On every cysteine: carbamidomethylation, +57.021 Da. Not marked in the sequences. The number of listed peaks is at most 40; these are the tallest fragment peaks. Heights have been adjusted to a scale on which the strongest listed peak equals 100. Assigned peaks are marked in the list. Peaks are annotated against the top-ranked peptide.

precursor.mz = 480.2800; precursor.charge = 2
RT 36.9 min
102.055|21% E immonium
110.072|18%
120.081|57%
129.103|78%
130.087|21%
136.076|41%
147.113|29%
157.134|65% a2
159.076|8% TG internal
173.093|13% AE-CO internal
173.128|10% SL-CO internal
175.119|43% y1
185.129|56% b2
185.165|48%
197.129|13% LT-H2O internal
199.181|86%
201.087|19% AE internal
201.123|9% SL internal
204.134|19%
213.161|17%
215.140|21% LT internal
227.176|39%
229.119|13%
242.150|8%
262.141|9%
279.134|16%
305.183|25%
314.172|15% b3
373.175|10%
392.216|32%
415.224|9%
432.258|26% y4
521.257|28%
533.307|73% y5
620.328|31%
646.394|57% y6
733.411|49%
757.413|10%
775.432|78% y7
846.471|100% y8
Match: IAELTGSLR, probability 99%
Mods: none
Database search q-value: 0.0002
Protein match: alpha-L-fucosidase (HMPREF9195_01132, A0AA87NUF0)
Precursor neutral mass: 958.545 Da
Order taken from the database: G6-L8

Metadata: Conditions of this sample: material: cell pellet. Digestion enzyme: trypsin. MS instrument: Q Exactive.